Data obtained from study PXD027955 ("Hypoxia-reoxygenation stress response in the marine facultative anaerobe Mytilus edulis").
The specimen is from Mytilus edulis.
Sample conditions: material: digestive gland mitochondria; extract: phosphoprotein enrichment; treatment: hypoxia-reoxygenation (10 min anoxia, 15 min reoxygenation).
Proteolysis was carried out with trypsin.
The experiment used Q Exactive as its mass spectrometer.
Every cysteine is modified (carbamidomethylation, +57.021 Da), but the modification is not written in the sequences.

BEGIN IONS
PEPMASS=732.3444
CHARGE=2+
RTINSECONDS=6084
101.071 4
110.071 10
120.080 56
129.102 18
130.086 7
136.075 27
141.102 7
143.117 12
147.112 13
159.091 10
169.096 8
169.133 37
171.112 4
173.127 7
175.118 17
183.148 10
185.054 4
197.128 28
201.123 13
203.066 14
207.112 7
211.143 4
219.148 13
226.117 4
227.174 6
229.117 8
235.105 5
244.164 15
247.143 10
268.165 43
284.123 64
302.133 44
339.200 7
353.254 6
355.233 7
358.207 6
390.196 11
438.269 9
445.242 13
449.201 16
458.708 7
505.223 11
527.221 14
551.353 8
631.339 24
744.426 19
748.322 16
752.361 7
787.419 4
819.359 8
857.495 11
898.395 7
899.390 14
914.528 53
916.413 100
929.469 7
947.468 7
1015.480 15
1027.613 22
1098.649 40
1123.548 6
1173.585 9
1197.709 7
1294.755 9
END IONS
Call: DSVFVPAGWDNEK
Probability: 99%
Chemical formula: C66H94N16O22 | Calculated monoisotopic mass: 1462.6729 Da | Precursor error: +0.9 ppm | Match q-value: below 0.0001 | Source protein: Dynein light intermediate chain (MEDL_25344, A0A8S3RSU2) | Location: 303-315
Fragment assignments:
F immonium 120.080
y1-H2O 129.102
y1-NH3 130.086
internal PA-CO 141.102
y1 147.112
W immonium 159.091
internal PA 169.096
internal VP-CO 169.133
b2-H2O 185.054
internal VP 197.128
b2 203.066
internal VF-CO 219.148
internal PAG 226.117
internal VF 247.143
b3-H2O 284.123
b3 302.133
y3 390.196
b4 449.201
y8++ 458.708
y4 505.223
internal PAGWD 527.221
y6 748.322
y7 819.359
y8-H2O 898.395
y8-NH3 899.390
y8 916.413
y9 1015.480
Likely interfering peptide: AVPVALGLISVSNPK/2 at m/z 732.94, with b2 171.112, y2 244.164, b3 268.165, y3 358.207, b5 438.269, y4 445.242, b6 551.353, y6 631.339, y7 744.426, y9 914.528, y10 1027.613, y11 1098.649, y12 1197.709